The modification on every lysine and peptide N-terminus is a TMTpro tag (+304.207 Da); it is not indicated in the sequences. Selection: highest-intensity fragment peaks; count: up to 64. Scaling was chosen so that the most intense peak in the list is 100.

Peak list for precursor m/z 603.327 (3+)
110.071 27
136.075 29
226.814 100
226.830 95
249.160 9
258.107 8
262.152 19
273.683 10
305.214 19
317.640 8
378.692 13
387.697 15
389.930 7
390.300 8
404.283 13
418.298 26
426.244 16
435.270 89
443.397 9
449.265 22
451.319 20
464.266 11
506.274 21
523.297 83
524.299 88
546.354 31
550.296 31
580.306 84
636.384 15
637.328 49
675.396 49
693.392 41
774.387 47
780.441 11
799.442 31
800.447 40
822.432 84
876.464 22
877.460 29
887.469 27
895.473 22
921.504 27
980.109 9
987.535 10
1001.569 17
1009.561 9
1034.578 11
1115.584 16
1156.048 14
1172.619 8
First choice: GSMIEVLHSN[+0.9840]FIR 0.99
Modified residues: deamidation on N10 | Cleavages seen: 9 of 12 | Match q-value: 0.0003 | Residues the ladder does not order: G1-S2, F11-R13
What each peak is: Imm-H 110.071 | tag ion 305.214 | y6-H2O^2 378.692 | y6^2 387.697 | y3 435.270 | b2 449.265 | y4 550.296 | b3 580.306 | y5 637.328 | b4 693.392 | y6 774.387 | b5 822.432 | y7 887.469 | b6 921.504 | b7 1034.578 | y9 1115.584

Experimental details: The enzyme used for digestion was trypsin. MS used: Orbitrap Fusion Lumos.